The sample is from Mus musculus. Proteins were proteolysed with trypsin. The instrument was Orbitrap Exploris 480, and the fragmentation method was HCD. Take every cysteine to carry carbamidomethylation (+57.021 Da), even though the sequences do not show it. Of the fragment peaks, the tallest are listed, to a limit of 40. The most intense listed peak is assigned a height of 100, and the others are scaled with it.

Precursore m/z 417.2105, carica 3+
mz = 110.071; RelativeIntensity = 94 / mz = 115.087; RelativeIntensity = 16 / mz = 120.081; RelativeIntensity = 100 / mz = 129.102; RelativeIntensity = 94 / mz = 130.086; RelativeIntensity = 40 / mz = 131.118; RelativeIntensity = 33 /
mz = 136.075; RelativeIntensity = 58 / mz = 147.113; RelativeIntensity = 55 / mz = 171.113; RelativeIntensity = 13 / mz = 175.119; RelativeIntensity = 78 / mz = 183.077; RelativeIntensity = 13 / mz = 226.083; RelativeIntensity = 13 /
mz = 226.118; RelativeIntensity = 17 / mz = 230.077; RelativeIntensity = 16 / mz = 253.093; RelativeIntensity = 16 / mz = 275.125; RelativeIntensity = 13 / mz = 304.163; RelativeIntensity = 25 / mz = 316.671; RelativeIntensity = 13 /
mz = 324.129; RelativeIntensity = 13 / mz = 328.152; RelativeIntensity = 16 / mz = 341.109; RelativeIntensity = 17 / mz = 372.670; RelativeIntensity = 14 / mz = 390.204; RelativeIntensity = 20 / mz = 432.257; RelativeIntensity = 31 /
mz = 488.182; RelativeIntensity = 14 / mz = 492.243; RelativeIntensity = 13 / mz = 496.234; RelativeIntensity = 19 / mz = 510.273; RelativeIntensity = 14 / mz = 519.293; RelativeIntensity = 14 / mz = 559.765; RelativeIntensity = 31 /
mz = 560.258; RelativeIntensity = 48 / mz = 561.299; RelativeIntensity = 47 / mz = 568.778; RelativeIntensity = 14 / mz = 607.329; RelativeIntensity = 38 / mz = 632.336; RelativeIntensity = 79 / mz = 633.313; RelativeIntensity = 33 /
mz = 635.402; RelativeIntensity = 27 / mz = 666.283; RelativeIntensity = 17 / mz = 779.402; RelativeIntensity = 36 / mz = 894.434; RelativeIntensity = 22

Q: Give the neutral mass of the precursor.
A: Using (m/z − 1.00728) × 3, the mass is 1248.610 Da.

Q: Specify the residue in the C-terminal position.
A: R (arginine).

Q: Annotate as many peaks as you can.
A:
175.119  y(1)
304.163  y(2)
432.257  y(3)
561.299  y(4)
632.336  y(5)
316.671  y(5) 2+
779.402  y(6)
390.204  y(6) 2+
894.434  y(7)
568.778  y(9) 2+
496.234  y(8)-NH3 2+
559.765  y(9)-H2O 2+
560.258  y(9)-NH3 2+
230.077  internal-ND
120.081  F immonium

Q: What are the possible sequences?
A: LQNDFAEKER
Reliability: 0.99

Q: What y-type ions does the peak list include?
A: y1, y2, y3, y4, y5, y6, y7 and y9.